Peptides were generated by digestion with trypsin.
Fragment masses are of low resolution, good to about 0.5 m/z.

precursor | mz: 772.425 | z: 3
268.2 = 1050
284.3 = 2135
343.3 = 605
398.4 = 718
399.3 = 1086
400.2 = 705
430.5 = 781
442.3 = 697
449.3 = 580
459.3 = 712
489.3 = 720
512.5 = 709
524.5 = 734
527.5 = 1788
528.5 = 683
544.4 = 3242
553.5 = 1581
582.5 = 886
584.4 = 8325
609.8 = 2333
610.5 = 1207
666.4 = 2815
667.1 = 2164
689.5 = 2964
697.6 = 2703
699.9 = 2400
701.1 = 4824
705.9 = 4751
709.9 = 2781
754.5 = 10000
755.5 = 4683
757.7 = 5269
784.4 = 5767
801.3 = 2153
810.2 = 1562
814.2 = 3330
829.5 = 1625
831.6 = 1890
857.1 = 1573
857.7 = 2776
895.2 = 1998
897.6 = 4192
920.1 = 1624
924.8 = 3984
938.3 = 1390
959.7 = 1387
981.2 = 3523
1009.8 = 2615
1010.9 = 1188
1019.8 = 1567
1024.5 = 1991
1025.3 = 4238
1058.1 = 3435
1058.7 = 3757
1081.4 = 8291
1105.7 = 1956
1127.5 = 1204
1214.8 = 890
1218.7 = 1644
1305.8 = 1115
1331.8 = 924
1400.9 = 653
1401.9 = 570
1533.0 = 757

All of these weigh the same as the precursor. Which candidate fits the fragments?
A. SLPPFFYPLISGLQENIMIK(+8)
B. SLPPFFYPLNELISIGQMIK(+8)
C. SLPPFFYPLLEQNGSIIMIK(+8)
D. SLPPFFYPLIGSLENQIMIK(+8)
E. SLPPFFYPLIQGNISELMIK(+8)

B
Count of matched b and y ions: 10 for A, 14 for B, 8 for C, 9 for D and 7 for E.

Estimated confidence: 99%
Interpreted peaks: y2 = 268.2; y3 = 399.3; y4 = 527.5; y5 = 584.4; y6 = 697.6; y7 = 784.4; y8 = 897.6; y8 2+ = 449.3; y14 2+ = 814.2; y17 2+ = 1009.8; y18 2+ = 1058.1; b6 = 689.5; b11 = 1305.8; b12 2+ = 709.9; b14 2+ = 810.2; b16 2+ = 895.2; b18 2+ = 1024.5; b19 2+ = 1081.4; y19-H2O 2+ = 1105.7; b5-H2O = 524.5; b12-H2O = 1400.9; b12-H2O 2+ = 701.1; b13-H2O 2+ = 757.7; b14-H2O 2+ = 801.3; b15-H2O 2+ = 857.7; y4 isotope = 528.5; b12-H2O isotope = 1401.9